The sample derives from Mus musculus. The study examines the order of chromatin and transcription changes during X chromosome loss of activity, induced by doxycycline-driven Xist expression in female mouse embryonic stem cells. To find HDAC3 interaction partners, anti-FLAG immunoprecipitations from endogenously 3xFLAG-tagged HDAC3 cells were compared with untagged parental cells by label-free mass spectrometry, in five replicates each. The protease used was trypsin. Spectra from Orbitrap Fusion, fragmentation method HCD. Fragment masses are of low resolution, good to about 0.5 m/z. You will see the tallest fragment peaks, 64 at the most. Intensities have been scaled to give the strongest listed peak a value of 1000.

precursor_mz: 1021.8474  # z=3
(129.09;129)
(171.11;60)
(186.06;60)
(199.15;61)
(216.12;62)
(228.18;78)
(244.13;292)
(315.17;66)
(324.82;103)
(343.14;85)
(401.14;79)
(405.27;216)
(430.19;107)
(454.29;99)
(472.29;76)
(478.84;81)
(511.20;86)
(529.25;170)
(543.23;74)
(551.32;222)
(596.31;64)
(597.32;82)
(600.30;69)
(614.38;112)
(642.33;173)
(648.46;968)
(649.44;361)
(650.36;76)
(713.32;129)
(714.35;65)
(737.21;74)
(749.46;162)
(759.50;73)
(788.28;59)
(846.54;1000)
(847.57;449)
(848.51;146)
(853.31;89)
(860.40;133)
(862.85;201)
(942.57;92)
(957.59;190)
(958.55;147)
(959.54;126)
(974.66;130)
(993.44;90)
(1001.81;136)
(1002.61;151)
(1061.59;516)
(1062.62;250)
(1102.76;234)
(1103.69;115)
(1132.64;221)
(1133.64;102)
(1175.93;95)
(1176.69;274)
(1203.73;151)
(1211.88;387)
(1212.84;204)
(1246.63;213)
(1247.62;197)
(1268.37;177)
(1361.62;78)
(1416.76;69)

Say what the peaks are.
244.13 y2 +PK
454.29 y4 +PL
551.32 y5 +P
648.46 y6 +P
324.82 y6++
749.46 y7 +T
846.54 y8 +P
974.66 y9 +Q
1061.59 y10 +S
1132.64 y11 +A
1246.63 y12 +N
1416.76 y14 +GL
1102.76 y21++
1175.93 y22++ +F
1211.88 y23++ +A
1268.37 y24++ +I
1361.62 y26++ +DA
129.09 b2 +GA
228.18 b3 +V
343.14 b4 +D
529.25 b6 +DA
642.33 b7 +I
713.32 b8 +A
860.40 b9 +F
853.31 b17++
1001.81 b20++ +LNA
511.20 b6-H2O
315.17 a4
430.19 a5
957.59 y9-NH3 or b19-H2O++
993.44 b20-NH3++ or b20-H2O++
649.44 y6 iso1
714.35 b8 iso1
847.57 y8 iso1
1062.62 y10 iso1
1133.64 y11 iso1
1247.62 y12 iso1

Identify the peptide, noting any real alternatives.
GAVDDAIAFGEKTDQEGLNASQPTPPPLPK
Match confidence: confident, 99%

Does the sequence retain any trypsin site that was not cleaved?
1 left uncut: after K12.

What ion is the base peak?
Assignment for m/z 846.54: y8, i.e. the last 8 residues (PTPPPLPK), charge 1+.

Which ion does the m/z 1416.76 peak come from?
m/z: 1416.76 | Ion: y14 | Description: the last 14 residues (GLNASQPTPPPLPK), charge 1+

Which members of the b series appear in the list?
b2, b3, b4, b6, b7, b8, b9, b17 and b20.